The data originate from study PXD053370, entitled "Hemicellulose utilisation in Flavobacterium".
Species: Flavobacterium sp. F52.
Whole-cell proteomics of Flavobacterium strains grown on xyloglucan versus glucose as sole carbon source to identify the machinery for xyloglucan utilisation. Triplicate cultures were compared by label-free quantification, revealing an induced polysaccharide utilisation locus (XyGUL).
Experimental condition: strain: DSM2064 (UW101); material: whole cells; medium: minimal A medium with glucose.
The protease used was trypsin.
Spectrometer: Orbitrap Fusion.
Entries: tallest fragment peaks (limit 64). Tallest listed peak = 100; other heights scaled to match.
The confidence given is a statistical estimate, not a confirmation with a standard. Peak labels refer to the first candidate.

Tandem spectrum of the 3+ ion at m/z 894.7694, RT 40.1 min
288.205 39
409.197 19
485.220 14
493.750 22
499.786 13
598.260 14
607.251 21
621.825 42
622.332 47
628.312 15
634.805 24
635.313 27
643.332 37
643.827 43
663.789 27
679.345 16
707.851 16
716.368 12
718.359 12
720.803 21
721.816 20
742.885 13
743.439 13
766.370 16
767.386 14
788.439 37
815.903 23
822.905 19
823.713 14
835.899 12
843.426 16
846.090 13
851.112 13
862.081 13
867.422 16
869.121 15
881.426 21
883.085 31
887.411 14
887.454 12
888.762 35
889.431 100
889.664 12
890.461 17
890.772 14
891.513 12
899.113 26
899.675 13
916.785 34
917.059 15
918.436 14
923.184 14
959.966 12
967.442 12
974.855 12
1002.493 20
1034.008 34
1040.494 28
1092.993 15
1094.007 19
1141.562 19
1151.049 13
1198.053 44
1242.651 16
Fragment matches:
- 288.205: y2+
- 493.750: y8++
- 634.805: b11++
- 643.332: y11++
- 679.345: y5+
- 707.851: y12++
- 888.762: precursor-H2O+++
- 959.966: y16++
- 1002.493: b18++
- 1040.494: b9+
- 1198.053: b21++
Proposed peptides:
1. KDTGNTFYILDEPTTGLHFEDIR	probable
Monoisotopic mass: 2681.2973 Da
Mass error: -4.1 ppm
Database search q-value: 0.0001
Order taken from the database: K1-F7, Y8-I9, L10-D11, P13-T15, G16-H18, F19-D21, I22-R23